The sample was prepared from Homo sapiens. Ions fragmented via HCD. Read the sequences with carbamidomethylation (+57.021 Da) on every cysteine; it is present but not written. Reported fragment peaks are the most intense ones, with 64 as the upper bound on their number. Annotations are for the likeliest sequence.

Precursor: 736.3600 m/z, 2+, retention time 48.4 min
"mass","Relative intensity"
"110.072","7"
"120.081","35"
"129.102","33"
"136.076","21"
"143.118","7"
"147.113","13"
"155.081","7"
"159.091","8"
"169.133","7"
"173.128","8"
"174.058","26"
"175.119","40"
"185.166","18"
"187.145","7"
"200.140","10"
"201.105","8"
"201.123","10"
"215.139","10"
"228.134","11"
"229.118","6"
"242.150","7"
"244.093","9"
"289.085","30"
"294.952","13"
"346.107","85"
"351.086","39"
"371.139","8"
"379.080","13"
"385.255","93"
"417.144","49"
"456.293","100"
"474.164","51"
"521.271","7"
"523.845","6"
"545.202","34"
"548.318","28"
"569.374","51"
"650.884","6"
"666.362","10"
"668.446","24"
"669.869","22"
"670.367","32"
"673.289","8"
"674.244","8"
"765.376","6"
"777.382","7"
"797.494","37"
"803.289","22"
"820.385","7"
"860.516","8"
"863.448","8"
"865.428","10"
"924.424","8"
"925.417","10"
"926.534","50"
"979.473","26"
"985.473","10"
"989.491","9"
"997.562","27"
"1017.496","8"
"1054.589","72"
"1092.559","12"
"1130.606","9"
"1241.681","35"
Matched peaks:
| m/z | ion |
|---|---|
| 175.119 | y1 |
| 244.093 | int. DGA |
| 385.255 | y3 |
| 456.293 | y4 |
| 569.374 | y5 |
| 668.446 | y6 |
| 797.494 | y7 |
| 926.534 | y8 |
| 997.562 | y9 |
| 1054.589 | y10 |
Possible identities: {"(+43.01)-MDGAGAEEVLAPLR": "confident"}
Monoisotopic mass: 1470.7137 Da
Mass error: -5.6 ppm
Cleavages seen: 9 of 13
Precursor neutral mass: 1470.705 Da
Order not shown by the fragments: M1-A4, P12-L13